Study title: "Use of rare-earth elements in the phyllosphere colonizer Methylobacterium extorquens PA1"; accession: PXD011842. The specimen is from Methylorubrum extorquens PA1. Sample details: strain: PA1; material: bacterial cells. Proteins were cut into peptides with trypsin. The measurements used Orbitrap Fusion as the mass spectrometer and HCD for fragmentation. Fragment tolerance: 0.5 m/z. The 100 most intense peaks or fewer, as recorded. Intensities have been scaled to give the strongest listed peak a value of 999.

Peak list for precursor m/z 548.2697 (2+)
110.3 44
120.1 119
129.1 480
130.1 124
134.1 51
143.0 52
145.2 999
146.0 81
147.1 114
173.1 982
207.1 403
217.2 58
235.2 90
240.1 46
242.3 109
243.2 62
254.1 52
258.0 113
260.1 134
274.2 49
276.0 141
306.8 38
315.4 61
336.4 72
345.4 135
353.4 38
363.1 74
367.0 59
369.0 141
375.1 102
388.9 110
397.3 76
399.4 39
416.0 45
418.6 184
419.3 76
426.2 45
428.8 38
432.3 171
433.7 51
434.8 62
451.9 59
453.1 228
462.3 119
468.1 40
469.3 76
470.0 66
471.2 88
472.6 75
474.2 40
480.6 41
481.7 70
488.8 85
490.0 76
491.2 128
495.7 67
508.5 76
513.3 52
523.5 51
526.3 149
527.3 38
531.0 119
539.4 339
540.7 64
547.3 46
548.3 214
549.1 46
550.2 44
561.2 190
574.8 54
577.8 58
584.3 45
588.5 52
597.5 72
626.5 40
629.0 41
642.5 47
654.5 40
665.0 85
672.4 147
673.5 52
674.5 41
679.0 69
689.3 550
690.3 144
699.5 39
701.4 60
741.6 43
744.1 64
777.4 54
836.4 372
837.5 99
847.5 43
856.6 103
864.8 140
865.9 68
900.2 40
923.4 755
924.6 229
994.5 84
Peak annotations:
ion	m/z
y1 +K	147.1
y2 +E	276.0
y3 +V	375.1
y4 +G	432.3
y5 +E	561.2
y6 +Q	689.3
y6^2	345.4
y7 +F	836.4
y8 +S	923.4
y8^2	462.3
y9 +A	994.5
b2 +TA	173.1
b3 +S	260.1
y1-H2O	129.1
a2	145.2
parent-H2O^2	539.4
immonium F	120.1
y6 13C	690.3
y7 13C	837.5
y8 13C	924.6
First choice: TASFQEGVEK, probability 0.99
Mods: none
Theoretical neutral mass: 1094.5244 Da
Precursor mass error: +0.4 ppm
Bond coverage: 9 of 9
Measured neutral mass: 1094.525 Da